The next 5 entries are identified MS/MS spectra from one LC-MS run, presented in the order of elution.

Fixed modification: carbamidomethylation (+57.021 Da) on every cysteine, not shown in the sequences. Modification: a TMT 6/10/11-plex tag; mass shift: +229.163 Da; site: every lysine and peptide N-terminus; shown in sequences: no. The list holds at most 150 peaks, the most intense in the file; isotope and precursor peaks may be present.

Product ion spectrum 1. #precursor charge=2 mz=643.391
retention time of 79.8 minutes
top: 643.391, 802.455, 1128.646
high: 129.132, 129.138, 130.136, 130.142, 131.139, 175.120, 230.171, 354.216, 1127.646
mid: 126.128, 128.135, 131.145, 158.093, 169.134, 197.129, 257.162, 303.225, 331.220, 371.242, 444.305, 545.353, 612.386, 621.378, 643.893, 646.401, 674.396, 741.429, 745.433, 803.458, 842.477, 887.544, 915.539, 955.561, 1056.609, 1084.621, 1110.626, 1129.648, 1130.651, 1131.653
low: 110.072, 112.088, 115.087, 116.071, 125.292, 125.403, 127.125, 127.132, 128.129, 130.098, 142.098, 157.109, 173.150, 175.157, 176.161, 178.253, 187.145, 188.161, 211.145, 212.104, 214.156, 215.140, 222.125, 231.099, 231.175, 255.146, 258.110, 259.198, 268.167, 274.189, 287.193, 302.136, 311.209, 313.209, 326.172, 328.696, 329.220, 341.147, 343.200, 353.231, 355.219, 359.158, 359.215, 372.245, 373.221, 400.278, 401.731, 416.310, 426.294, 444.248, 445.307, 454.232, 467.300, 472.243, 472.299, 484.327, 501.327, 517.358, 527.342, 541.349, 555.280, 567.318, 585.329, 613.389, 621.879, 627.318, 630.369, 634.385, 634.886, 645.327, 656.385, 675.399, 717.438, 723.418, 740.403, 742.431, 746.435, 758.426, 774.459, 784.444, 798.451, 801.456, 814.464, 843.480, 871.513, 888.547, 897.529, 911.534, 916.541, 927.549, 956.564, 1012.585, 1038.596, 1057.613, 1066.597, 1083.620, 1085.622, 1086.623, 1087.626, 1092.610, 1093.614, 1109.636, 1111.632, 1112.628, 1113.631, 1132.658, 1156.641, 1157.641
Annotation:
m/z 175.120: y1 +R
m/z 274.189: y2 +V
m/z 371.242: y3 +P
m/z 484.327: y4 +L
m/z 541.349: y5 +G
m/z 612.386: y6 +A
m/z 741.429: y7 +E
m/z 842.477: y8 +T
m/z 955.561: y9 +L
m/z 331.220: b1 +T
m/z 444.305: b2 +L
m/z 545.353: b3 +T
m/z 674.396: b4 +E
m/z 745.433: b5 +A
m/z 802.455: b6 +G
m/z 915.539: b7 +L
m/z 1012.585: b8 +P
m/z 157.109: y1-H2O
m/z 158.093: y1-NH3
m/z 257.162: y2-NH3
m/z 353.231: y3-H2O
m/z 354.216: y3-NH3
m/z 467.300: y4-NH3
m/z 723.418: y7-H2O
m/z 426.294: b2-H2O
m/z 527.342: b3-H2O
m/z 656.385: b4-H2O
m/z 784.444: b6-H2O
m/z 897.529: b7-H2O
m/z 303.225: a1
m/z 416.310: a2
m/z 517.358: a3
m/z 646.401: a4
m/z 717.438: a5
m/z 774.459: a6
m/z 887.544: a7
m/z 634.385: prec-H2O^2
m/z 643.391: prec^2
m/z 169.134: int PV-CO
m/z 187.145: int LT-CO
m/z 197.129: int PV
m/z 211.145: int LP
m/z 215.140: int LT
m/z 231.099: int TE
m/z 258.110: int EAG
m/z 268.167: int GLP
m/z 302.136: int TEA
m/z 359.158: int TEAG
m/z 112.088: imm(R-NH3)
m/z 230.171: intact tag
m/z 126.128: reporter
m/z 127.125: reporter
m/z 127.132: reporter
m/z 128.129: reporter
m/z 128.135: reporter
m/z 129.132: reporter
m/z 129.138: reporter
m/z 130.136: reporter
m/z 130.142: reporter
m/z 131.139: reporter
m/z 131.145: reporter
m/z 231.175: intact tag 13C
m/z 355.219: y3-NH3 13C
m/z 372.245: y3 13C
m/z 445.307: b2 13C
m/z 613.389: y6 13C
m/z 634.886: prec-H2O^2 13C
m/z 643.893: prec^2 13C
m/z 675.399: b4 13C
m/z 742.431: y7 13C
m/z 746.435: b5 13C
m/z 803.458: b6 13C
m/z 843.480: y8 13C
m/z 888.547: a7 13C
m/z 916.541: b7 13C
m/z 956.564: y9 13C
Best match: TLTEAGLPVR 0.99
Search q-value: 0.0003 | Neutral mass: 1284.767 Da

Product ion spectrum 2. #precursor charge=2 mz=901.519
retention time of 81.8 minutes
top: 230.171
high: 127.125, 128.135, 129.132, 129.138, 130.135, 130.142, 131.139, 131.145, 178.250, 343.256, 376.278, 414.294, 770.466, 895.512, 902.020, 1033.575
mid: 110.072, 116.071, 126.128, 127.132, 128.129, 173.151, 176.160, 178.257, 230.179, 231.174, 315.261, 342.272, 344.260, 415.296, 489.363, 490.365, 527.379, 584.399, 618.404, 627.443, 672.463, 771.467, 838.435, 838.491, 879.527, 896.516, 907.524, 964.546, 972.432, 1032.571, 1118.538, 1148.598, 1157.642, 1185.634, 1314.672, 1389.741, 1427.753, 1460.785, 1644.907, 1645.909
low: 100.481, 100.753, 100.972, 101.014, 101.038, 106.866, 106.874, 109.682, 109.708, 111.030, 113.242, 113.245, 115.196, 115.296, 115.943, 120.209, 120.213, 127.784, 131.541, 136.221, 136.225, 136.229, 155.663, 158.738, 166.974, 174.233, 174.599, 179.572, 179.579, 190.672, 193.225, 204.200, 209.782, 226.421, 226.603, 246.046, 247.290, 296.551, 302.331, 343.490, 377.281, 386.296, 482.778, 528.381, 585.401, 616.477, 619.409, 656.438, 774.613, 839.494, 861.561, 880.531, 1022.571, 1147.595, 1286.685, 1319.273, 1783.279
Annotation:
m/z 376.278: y1 +K
m/z 489.363: y2 +L
m/z 618.404: y3 +E
m/z 838.491: y5 +GY
m/z 895.512: y6 +G
m/z 1032.571: y7 +H
m/z 1147.595: y8 +D
m/z 343.256: b1 +I
m/z 414.294: b2 +A
m/z 527.379: b3 +L
m/z 584.399: b4 +G
m/z 770.466: b6 +AD
m/z 907.524: b7 +H
m/z 964.546: b8 +G
m/z 482.778: b8^2
m/z 315.261: a1
m/z 386.296: a2
m/z 879.527: a7
m/z 110.072: imm(H)
m/z 230.171: intact tag
m/z 126.128: reporter
m/z 127.125: reporter
m/z 127.132: reporter
m/z 128.129: reporter
m/z 128.135: reporter
m/z 129.132: reporter
m/z 129.138: reporter
m/z 130.135: reporter
m/z 130.142: reporter
m/z 131.139: reporter
m/z 131.145: reporter
m/z 231.174: intact tag 13C
m/z 344.260: b1 13C
m/z 377.281: y1 13C
m/z 415.296: b2 13C
m/z 490.365: y2 13C
m/z 528.381: b3 13C
m/z 619.409: y3 13C
m/z 771.467: b6 13C
m/z 839.494: y5 13C
m/z 880.531: a7 13C
m/z 896.516: y6 13C
m/z 1033.575: y7 13C
m/z 1148.598: y8 13C
Best match: IALGADHGGYELK 0.99
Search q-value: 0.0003 | Neutral mass: 1801.023 Da

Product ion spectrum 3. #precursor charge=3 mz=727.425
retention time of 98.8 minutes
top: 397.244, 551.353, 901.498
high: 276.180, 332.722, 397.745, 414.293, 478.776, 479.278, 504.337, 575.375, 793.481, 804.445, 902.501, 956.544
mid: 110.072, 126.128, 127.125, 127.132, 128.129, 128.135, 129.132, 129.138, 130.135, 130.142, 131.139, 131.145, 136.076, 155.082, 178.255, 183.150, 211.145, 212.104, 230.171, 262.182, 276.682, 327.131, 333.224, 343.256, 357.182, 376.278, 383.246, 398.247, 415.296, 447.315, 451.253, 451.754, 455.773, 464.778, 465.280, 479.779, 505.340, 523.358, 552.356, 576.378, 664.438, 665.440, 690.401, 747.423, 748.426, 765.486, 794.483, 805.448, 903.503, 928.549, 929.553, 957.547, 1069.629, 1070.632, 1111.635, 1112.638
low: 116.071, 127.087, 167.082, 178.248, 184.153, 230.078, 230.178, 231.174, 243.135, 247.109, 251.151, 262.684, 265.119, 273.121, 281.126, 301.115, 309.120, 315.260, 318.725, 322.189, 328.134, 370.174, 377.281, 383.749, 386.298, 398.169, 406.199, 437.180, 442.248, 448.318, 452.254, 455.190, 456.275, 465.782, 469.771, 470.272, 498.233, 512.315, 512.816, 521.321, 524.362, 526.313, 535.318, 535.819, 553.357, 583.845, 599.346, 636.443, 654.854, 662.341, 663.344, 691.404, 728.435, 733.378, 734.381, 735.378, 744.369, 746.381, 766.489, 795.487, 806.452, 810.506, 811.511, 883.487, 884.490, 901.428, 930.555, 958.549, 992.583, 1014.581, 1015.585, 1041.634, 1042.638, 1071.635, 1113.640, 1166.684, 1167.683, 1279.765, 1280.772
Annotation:
m/z 376.278: y1 +K
m/z 447.315: y2 +A
m/z 504.337: y3 +G
m/z 575.375: y4 +A
m/z 690.401: y5 +D
m/z 747.423: y6 +G
m/z 804.445: y7 +G
m/z 901.498: y8 +P
m/z 451.253: y8^2
m/z 1014.581: y9 +L
m/z 1111.635: y10 +P
m/z 343.256: b1 +L
m/z 414.293: b2 +A
m/z 551.353: b3 +H
m/z 276.180: b3^2
m/z 664.438: b4 +L
m/z 332.722: b4^2
m/z 793.481: b5 +E
m/z 397.244: b5^2
m/z 956.544: b6 +Y
m/z 478.776: b6^2
m/z 1069.629: b7 +L
m/z 535.318: b7^2
m/z 1166.684: b8 +P
m/z 583.845: b8^2
m/z 1279.765: b9 +L
m/z 883.487: y8-H2O
m/z 442.248: y8-H2O^2
m/z 469.771: b6-H2O^2
m/z 526.313: b7-H2O^2
m/z 315.260: a1
m/z 386.298: a2
m/z 523.358: a3
m/z 636.443: a4
m/z 765.486: a5
m/z 928.549: a6
m/z 1041.634: a7
m/z 127.087: int PG-CO
m/z 155.082: int PG
m/z 183.150: int LP-CO
m/z 211.145: int LP
m/z 212.104: int PGG
m/z 230.078: int GGD
m/z 243.135: int LE
m/z 251.151: int HL
m/z 301.115: int GGDA
m/z 322.189: int AHL
m/z 327.131: int PGGD
m/z 398.169: int PGGDA
m/z 406.199: int LEY
m/z 455.190: int PGGDAG
m/z 110.072: imm(H)
m/z 136.076: imm(Y)
m/z 230.171: intact tag
m/z 126.128: reporter
m/z 127.125: reporter
m/z 127.132: reporter
m/z 128.129: reporter
m/z 128.135: reporter
m/z 129.132: reporter
m/z 129.138: reporter
m/z 130.135: reporter
m/z 130.142: reporter
m/z 131.139: reporter
m/z 131.145: reporter
m/z 184.153: int LP-CO 13C
m/z 231.174: intact tag 13C
m/z 276.682: b3^2 13C
m/z 328.134: int PGGD 13C
m/z 333.224: b4^2 13C
m/z 377.281: y1 13C
m/z 397.745: b5^2 13C
m/z 398.247: b5^2 13C2
m/z 415.296: b2 13C
m/z 448.318: y2 13C
m/z 451.754: y8^2 13C
m/z 452.254: y8^2 13C2
m/z 470.272: b6-H2O^2 13C
m/z 479.278: b6^2 13C
m/z 479.779: b6^2 13C2
m/z 505.340: y3 13C
m/z 524.362: a3 13C
m/z 535.819: b7^2 13C
m/z 552.356: b3 13C
m/z 553.357: b3 13C2
m/z 576.378: y4 13C
m/z 665.440: b4 13C
m/z 691.404: y5 13C
m/z 748.426: y6 13C
m/z 766.489: a5 13C
m/z 794.483: b5 13C
m/z 795.487: b5 13C2
m/z 805.448: y7 13C
m/z 806.452: y7 13C2
m/z 884.490: y8-H2O 13C
m/z 902.501: y8 13C
m/z 903.503: y8 13C2
m/z 929.553: a6 13C
m/z 930.555: a6 13C2
m/z 957.547: b6 13C
m/z 958.549: b6 13C2
m/z 1015.585: y9 13C
m/z 1042.638: a7 13C
m/z 1070.632: b7 13C
m/z 1071.635: b7 13C2
m/z 1112.638: y10 13C
m/z 1113.640: y10 13C2
m/z 1167.683: b8 13C
m/z 1280.772: b9 13C
Best match: LAHLEYLPLPGGDAGAK 0.99
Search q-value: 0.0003 | Neutral mass: 2179.253 Da

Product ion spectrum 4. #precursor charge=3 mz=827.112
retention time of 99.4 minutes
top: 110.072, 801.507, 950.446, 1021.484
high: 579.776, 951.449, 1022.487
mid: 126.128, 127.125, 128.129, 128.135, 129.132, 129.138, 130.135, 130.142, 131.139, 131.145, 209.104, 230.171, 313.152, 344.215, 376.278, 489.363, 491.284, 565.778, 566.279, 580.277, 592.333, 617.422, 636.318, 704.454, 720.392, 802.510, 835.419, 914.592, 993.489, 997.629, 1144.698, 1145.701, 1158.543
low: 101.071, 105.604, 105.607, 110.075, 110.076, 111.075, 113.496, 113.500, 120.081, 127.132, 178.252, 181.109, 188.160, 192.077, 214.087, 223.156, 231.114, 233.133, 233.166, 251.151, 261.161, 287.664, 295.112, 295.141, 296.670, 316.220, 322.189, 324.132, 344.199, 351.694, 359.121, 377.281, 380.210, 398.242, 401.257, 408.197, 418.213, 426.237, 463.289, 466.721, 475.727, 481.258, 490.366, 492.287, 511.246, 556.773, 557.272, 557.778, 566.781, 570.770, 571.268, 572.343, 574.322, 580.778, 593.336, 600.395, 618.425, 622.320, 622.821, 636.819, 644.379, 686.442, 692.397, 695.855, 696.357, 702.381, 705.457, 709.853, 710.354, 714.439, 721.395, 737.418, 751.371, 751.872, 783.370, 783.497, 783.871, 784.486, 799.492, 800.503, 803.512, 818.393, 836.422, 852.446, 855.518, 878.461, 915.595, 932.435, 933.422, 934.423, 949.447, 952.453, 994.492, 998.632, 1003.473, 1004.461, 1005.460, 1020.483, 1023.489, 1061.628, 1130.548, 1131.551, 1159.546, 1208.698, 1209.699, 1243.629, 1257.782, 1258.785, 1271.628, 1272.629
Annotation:
m/z 376.278: y1 +K
m/z 489.363: y2 +I
m/z 617.422: y3 +Q
m/z 704.454: y4 +S
m/z 801.507: y5 +P
m/z 401.257: y5^2
m/z 914.592: y6 +L
m/z 1061.628: y7 +M[Oxidation]
m/z 1208.698: y8 +F
m/z 344.215: b1 +N
m/z 491.284: b2 +F
m/z 592.333: b3 +T
m/z 720.392: b4 +Q
m/z 835.419: b5 +D
m/z 950.446: b6 +D
m/z 1021.484: b7 +A
m/z 1158.543: b8 +H
m/z 579.776: b8^2
m/z 1271.628: b9 +I
m/z 636.318: b9^2
m/z 709.853: b10^2 +F
m/z 783.370: b11^2 +M[Oxidation]
m/z 600.395: y3-NH3
m/z 686.442: y4-H2O
m/z 783.497: y5-H2O
m/z 784.486: y5-NH3
m/z 997.629: y7-CH4SO
m/z 1144.698: y8-CH4SO
m/z 1257.782: y9-CH4SO
m/z 574.322: b3-H2O
m/z 702.381: b4-H2O
m/z 818.393: b5-NH3
m/z 932.435: b6-H2O
m/z 933.422: b6-NH3
m/z 1003.473: b7-H2O
m/z 1004.461: b7-NH3
m/z 570.770: b8-H2O^2
m/z 316.220: a1
m/z 463.289: a2
m/z 692.397: a4
m/z 993.489: a7
m/z 1130.548: a8
m/z 1243.629: a9
m/z 181.109: int AH-CO
m/z 209.104: int AH
m/z 223.156: int HI-CO
m/z 233.166: int IF-CO
m/z 251.151: int HI
m/z 261.161: int IF
m/z 295.112: int FM[Oxidation]
m/z 295.141: int PSQ-H2O
m/z 313.152: int PSQ
m/z 322.189: int AHI
m/z 324.132: int DAH
m/z 359.121: int QDD
m/z 408.197: int IFM[Oxidation]
m/z 426.237: int LPSQ
m/z 101.071: imm(Q)
m/z 110.072: imm(H)
m/z 120.081: imm(F)
m/z 230.171: intact tag
m/z 126.128: reporter
m/z 127.125: reporter
m/z 127.132: reporter
m/z 128.129: reporter
m/z 128.135: reporter
m/z 129.132: reporter
m/z 129.138: reporter
m/z 130.135: reporter
m/z 130.142: reporter
m/z 131.139: reporter
m/z 131.145: reporter
m/z 111.075: imm(H) 13C
m/z 377.281: y1 13C
m/z 490.366: y2 13C
m/z 492.287: b2 13C
m/z 571.268: b8-H2O^2 13C
m/z 580.277: b8^2 13C
m/z 580.778: b8^2 13C2
m/z 593.336: b3 13C
m/z 618.425: y3 13C
m/z 636.819: b9^2 13C
m/z 705.457: y4 13C
m/z 710.354: b10^2 13C
m/z 721.395: b4 13C
m/z 783.871: b11^2 13C
m/z 802.510: y5 13C
m/z 803.512: y5 13C2
m/z 836.422: b5 13C
m/z 915.595: y6 13C
m/z 934.423: b6-NH3 13C
m/z 951.449: b6 13C
m/z 952.453: b6 13C2
m/z 994.492: a7 13C
m/z 998.632: y7-CH4SO 13C
m/z 1005.460: b7-NH3 13C
m/z 1022.487: b7 13C
m/z 1023.489: b7 13C2
m/z 1131.551: a8 13C
m/z 1145.701: y8-CH4SO 13C
m/z 1159.546: b8 13C
m/z 1209.699: y8 13C
m/z 1258.785: y9-CH4SO 13C
m/z 1272.629: b9 13C
Best match: NFTQDDAHIFM[Oxidation]LPSQIK 0.99
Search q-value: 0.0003 | Neutral mass: 2478.314 Da

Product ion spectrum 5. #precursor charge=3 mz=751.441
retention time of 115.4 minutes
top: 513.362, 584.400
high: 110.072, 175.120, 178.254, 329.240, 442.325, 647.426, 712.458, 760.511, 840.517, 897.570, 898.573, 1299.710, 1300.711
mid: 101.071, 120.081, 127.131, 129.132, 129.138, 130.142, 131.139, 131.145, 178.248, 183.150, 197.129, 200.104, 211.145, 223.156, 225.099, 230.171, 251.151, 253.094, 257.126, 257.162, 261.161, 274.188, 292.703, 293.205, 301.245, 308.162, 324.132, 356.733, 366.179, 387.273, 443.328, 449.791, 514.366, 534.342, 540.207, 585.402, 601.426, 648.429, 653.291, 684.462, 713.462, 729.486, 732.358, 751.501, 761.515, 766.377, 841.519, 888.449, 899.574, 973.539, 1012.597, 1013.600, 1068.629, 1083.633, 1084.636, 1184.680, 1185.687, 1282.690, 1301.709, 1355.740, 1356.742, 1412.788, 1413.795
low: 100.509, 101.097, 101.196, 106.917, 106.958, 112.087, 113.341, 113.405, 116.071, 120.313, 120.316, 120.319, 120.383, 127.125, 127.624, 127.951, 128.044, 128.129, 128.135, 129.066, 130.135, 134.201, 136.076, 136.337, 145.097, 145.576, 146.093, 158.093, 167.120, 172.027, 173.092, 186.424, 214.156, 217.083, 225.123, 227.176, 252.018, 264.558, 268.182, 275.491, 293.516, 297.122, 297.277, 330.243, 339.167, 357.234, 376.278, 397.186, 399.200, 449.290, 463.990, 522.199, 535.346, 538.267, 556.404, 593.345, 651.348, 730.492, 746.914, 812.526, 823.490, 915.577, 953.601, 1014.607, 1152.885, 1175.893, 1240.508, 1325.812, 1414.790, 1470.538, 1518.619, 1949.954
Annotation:
m/z 175.120: y1 +R
m/z 274.188: y2 +V
m/z 387.273: y3 +L
m/z 534.342: y4 +F
m/z 647.426: y5 +L
m/z 760.511: y6 +L
m/z 897.570: y7 +H
m/z 449.290: y7^2
m/z 1012.597: y8 +D
m/z 1083.633: y9 +A
m/z 1184.680: y10 +T
m/z 1299.710: y11 +D
m/z 1412.788: y12 +I
m/z 329.240: b1 +V
m/z 442.325: b2 +I
m/z 513.362: b3 +A
m/z 584.400: b4 +A
m/z 712.458: b5 +Q
m/z 840.517: b6 +Q
m/z 953.601: b7 +I
m/z 1068.629: b8 +D
m/z 1355.740: b11 +TAD
m/z 158.093: y1-NH3
m/z 257.162: y2-NH3
m/z 1282.690: y11-NH3
m/z 823.490: b6-NH3
m/z 301.245: a1
m/z 556.404: a4
m/z 684.462: a5
m/z 812.526: a6
m/z 145.097: int TA-CO
m/z 173.092: int TA
m/z 200.104: int AQ
m/z 217.083: int DT
m/z 223.156: int HL-CO
m/z 225.099: int DH-CO
m/z 227.176: int LL
m/z 251.151: int HL
m/z 253.094: int DH
m/z 257.126: int QQ
m/z 261.161: int LF
m/z 324.132: int ADH
m/z 366.179: int DHL
m/z 399.200: int AAQQ
m/z 101.071: imm(Q)
m/z 110.072: imm(H)
m/z 112.087: imm(R-NH3)
m/z 120.081: imm(F)
m/z 230.171: intact tag
m/z 127.125: reporter
m/z 127.131: reporter
m/z 128.129: reporter
m/z 128.135: reporter
m/z 129.132: reporter
m/z 129.138: reporter
m/z 130.135: reporter
m/z 130.142: reporter
m/z 131.139: reporter
m/z 131.145: reporter
m/z 330.243: b1 13C
m/z 443.328: b2 13C
m/z 514.366: b3 13C
m/z 535.346: y4 13C
m/z 585.402: b4 13C
m/z 648.429: y5 13C
m/z 713.462: b5 13C
m/z 761.515: y6 13C
m/z 841.519: b6 13C
m/z 898.573: y7 13C
m/z 899.574: y7 13C2
m/z 1013.600: y8 13C
m/z 1014.607: y8 13C2
m/z 1084.636: y9 13C
m/z 1185.687: y10 13C
m/z 1300.711: y11 13C
m/z 1301.709: y11 13C2
m/z 1356.742: b11 13C
m/z 1413.795: y12 13C
m/z 1414.790: y12 13C2
Best match: VIAAQQIDTADHLLFLVR 0.99
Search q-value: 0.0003 | Neutral mass: 2251.301 Da

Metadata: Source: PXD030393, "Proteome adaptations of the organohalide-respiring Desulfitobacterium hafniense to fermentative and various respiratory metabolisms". The sample was sourced from Desulfitobacterium hafniense DCB-2. Recorded for this sample: strain: DCB-2; material: cells; extract: OFF-Gel peptide fraction; fraction: 05. The peptides result from digestion with trypsin. Spectra from Orbitrap Fusion Lumos, fragmentation method HCD.